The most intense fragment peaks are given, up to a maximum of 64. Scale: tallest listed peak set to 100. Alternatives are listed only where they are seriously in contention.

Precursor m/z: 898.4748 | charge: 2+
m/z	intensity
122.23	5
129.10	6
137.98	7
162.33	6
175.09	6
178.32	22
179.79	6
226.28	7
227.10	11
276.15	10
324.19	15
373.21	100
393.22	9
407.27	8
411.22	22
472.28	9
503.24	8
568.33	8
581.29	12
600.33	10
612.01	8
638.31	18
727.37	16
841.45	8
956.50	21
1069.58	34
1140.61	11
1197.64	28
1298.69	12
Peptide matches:
1. (pyro)-QIVSSTGALDLQQVPEK, high, 99%
PTMs: cyclisation to pyroglutamate on the N-terminus
Monoisotopic mass: 1794.9363 Da
Precursor error: -0.7 ppm
Explained intensity: 78%
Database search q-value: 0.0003
Residues the ladder does not order: Q1-V3, D10-Q12, E16-K17
Marked peaks: 129.10: y1-H2O; 227.10: internal PE; 276.15: y2; 324.19: b3; 373.21: y3; 393.22: b4-H2O; 411.22: b4; 472.28: y4; 581.29: b6-H2O; 600.33: y5; 638.31: b7-H2O; 727.37: b8; 956.50: y8; 1069.58: y9; 1140.61: y10; 1197.64: y11; 1298.69: y12

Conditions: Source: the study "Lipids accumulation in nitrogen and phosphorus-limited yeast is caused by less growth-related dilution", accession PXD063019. The study covers Yarrowia lipolytica and Rhodotorula toruloides. Recorded for this sample: strain: IFO0880; material: cells; method: label-free data-dependent acquisition, Orbitrap Fusion Lumos. Enzyme used for proteolysis: trypsin. Note that fragmentation was by HCD.